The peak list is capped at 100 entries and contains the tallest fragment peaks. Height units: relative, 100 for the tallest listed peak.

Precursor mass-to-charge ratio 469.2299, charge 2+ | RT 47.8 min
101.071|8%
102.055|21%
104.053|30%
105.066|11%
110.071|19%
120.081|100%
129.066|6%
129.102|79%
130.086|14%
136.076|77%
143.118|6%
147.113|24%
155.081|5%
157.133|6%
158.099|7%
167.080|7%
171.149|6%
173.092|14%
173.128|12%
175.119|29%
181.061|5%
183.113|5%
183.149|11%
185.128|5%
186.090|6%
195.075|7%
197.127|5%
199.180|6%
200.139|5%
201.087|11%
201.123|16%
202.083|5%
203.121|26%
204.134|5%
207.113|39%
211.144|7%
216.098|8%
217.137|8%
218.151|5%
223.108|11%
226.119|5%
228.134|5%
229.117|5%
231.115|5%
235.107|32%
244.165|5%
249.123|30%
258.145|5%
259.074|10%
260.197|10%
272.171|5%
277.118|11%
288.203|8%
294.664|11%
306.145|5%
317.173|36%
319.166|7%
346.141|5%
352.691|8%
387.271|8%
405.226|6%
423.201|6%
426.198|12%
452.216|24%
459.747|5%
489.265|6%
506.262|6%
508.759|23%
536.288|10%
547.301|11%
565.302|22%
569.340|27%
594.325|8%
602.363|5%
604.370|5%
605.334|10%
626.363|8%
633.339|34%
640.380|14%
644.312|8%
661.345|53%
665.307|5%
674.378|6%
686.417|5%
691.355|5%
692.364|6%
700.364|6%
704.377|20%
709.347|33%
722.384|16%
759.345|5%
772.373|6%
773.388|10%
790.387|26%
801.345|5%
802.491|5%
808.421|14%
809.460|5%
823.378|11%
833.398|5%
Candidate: FENC[+57.0215]VIR
Estimated probability: 0.99
Modified residues: carbamidomethylation on C4
Precursor mass error: -3.7 ppm
Intensity explained: 23%
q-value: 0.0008
Peak assignments: 102.055 -> E immonium, 120.081 -> F immonium, 175.119 -> y1+, 249.123 -> a2+, 277.118 -> b2+, 288.203 -> y2+, 387.271 -> y3+, 547.301 -> y4+, 644.312 -> y5-NH3+, 661.345 -> y5+, 772.373 -> y6-H2O+, 790.387 -> y6+

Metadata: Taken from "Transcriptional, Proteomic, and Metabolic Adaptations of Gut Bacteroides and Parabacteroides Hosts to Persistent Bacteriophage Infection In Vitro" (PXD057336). Protease for the digest: trypsin. Fragmentation: HCD; instrument: Orbitrap Exploris 480.